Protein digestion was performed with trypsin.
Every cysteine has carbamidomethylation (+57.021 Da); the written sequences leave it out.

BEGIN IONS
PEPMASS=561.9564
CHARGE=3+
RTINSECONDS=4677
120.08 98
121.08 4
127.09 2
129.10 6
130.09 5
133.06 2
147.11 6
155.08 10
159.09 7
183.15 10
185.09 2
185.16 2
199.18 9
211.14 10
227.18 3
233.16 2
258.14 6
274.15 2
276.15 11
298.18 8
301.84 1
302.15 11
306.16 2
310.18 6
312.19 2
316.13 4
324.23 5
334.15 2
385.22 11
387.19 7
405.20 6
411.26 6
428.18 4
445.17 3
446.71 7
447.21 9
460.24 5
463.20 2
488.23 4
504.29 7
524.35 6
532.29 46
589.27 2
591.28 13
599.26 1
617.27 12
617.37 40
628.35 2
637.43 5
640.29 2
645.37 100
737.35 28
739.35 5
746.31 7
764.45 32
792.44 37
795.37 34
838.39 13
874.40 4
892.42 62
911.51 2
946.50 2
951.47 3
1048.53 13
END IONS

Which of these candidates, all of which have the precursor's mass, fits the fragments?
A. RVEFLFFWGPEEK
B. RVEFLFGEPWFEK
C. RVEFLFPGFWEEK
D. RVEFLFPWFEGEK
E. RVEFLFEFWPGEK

Select C (RVEFLFPGFWEEK). b and y ions with a match: 9 for A, 8 for B, 11 for C, 9 for D and 8 for E.

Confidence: 99%
Fragment ions: 147.11 [y1]; 276.15 [y2]; 405.20 [y3]; 591.28 [y4]; 795.37 [y6]; 892.42 [y7]; 446.71 [y7 2+]; 385.22 [b3]; 532.29 [b4]; 645.37 [b5]; 792.44 [b6]; 129.10 [y1-H2O]; 130.09 [y1-NH3]; 258.14 [y2-H2O]; 387.19 [y3-H2O]; 874.40 [y7-H2O]; 628.35 [b5-NH3]; 504.29 [a4]; 617.37 [a5]; 764.45 [a6]; 127.09 [internal PG-CO]; 155.08 [internal PG]; 302.15 [internal FPG]; 306.16 [internal FW-CO]; 316.13 [internal WE]; 334.15 [internal FW]; 445.17 [internal WEE]; 463.20 [internal FWE]; 488.23 [internal PGFW]; 617.27 [internal PGFWE]; 746.31 [internal PGFWEE]; 159.09 [Imm-W]
Probable co-eluting peptide: IISPLLPITPNTDYK (3+), giving 227.18 [b2]; 310.18 [y2]; 411.26 [b4]; 524.35 [b5]; 637.43 [b6]; 640.29 [y5]; 737.35 [y6]; 838.39 [y7]; 951.47 [y8]; 1048.53 [y9]